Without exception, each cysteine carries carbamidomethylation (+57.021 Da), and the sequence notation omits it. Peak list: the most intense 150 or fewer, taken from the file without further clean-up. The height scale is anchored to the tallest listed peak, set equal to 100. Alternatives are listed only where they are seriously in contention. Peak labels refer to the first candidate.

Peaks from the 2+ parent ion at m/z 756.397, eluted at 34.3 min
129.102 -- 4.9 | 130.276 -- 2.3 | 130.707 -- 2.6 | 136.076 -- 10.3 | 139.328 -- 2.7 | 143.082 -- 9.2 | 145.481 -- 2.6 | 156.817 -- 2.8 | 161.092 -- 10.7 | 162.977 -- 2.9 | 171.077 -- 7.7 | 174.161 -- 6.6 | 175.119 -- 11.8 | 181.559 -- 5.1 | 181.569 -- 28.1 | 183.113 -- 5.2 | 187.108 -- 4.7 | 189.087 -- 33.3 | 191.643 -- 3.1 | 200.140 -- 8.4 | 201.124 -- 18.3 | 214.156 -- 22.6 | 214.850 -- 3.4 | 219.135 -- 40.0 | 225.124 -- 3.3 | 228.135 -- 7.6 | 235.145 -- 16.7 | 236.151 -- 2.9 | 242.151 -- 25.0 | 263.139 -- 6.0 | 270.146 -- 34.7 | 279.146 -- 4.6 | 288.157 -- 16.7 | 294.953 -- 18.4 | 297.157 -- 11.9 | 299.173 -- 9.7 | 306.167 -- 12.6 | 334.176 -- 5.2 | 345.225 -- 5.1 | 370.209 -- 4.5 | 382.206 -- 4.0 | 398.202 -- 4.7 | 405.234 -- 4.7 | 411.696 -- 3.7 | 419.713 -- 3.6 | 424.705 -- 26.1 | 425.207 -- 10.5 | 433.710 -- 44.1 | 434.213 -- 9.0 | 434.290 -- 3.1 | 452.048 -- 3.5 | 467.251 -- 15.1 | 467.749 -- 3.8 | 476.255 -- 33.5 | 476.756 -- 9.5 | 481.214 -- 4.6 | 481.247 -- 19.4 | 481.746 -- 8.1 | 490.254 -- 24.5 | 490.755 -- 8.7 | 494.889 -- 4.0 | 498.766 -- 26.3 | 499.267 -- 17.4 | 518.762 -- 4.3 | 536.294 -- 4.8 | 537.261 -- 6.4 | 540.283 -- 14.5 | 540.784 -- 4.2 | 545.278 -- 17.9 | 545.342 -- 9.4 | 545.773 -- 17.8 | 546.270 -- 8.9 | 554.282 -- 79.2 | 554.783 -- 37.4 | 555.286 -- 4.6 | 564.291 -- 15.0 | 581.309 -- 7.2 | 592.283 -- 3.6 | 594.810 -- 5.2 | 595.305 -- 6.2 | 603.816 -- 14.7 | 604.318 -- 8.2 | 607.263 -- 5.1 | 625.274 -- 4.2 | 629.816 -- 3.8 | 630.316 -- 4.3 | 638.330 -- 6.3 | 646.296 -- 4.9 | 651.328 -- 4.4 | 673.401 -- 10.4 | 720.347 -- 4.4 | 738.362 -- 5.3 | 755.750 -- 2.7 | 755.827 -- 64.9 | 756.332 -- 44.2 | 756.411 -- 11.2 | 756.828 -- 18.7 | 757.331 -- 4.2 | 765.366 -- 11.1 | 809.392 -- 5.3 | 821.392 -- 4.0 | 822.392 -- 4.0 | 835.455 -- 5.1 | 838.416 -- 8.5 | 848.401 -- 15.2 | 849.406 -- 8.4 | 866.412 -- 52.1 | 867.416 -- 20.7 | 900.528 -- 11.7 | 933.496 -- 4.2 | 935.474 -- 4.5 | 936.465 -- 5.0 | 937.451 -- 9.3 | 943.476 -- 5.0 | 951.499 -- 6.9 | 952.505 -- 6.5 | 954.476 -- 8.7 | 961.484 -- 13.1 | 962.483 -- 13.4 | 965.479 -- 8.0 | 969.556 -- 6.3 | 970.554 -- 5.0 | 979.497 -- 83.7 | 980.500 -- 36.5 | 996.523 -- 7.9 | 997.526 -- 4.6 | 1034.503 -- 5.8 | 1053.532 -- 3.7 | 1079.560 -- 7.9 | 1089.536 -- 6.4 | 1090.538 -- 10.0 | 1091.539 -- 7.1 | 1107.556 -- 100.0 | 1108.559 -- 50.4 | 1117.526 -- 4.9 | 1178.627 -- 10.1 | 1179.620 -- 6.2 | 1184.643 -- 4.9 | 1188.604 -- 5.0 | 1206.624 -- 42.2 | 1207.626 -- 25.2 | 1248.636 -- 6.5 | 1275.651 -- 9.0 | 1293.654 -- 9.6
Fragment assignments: 219.14 = y2 +TV; 306.17 = y3 +S; 405.23 = y4 +V; 242.15 = b2 +K[Acetyl]A; 299.17 = b3 +G; 370.21 = b4 +A; 564.29 = b6 +GH; 651.33 = b7 +S; 765.37 = b8 +N; 866.41 = b9 +T; 433.71 = b9²⁺; 979.50 = b10 +L; 490.25 = b10²⁺; 1107.56 = b11 +Q; 554.28 = b11²⁺; 1206.62 = b12 +V; 603.82 = b12²⁺; 1293.65 = b13 +S; 201.12 = y2-H2O; 288.16 = y3-H2O; 225.12 = b2-NH3; 848.40 = b9-H2O; 424.71 = b9-H2O²⁺; 961.48 = b10-H2O; 481.25 = b10-H2O²⁺; 1089.54 = b11-H2O; 1090.54 = b11-NH3; 545.28 = b11-H2O²⁺; 1188.60 = b12-H2O; 594.81 = b12-H2O²⁺; 595.31 = b12-NH3²⁺; 1275.65 = b13-H2O; 638.33 = b13-H2O²⁺; 214.16 = a2; 536.29 = a6; 838.42 = a9; 951.50 = a10; 1079.56 = a11; 1178.63 = a12; 161.09 = internal ST-CO; 171.08 = internal ST-H2O; 187.11 = internal VS; 189.09 = internal ST; 200.14 = internal QV-CO; 228.14 = internal QV; 425.21 = b9-H2O²⁺ 13C; 434.21 = b9²⁺ 13C; 481.75 = b10-H2O²⁺ 13C; 490.76 = b10²⁺ 13C; 554.78 = b11²⁺ 13C; 555.29 = b11²⁺ 13C2; 604.32 = b12²⁺ 13C; 849.41 = b9-H2O 13C; 867.42 = b9 13C; 952.51 = a10 13C; 962.48 = b10-H2O 13C; 980.50 = b10 13C; 1091.54 = b11-NH3 13C; 1108.56 = b11 13C; 1179.62 = a12 13C; 1207.63 = b12 13C
Plausible peptides:
1) K[Acetyl]AGAGHSNTLQVSTV, secure, 99%
Monoisotopic mass: 1510.7740 Da
Intensity explained: 61%
Bond coverage: 11 of 14
Protein match: Pyruvate kinase 1 (CDC19, P00549)
Protein positions: 486-500
Taxon: Saccharomyces cerevisiae
Observed mass: 1510.779 Da
Termini: one end was not made by the enzyme
Order taken from the database: K1-A2, G5-H6, T14-V15

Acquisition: Taxonomy: Saccharomyces cerevisiae. The sample: material: cells; medium: medium lacking leucine and uracil. The enzyme used for digestion was trypsin. Acquisition: HCD on Orbitrap Eclipse.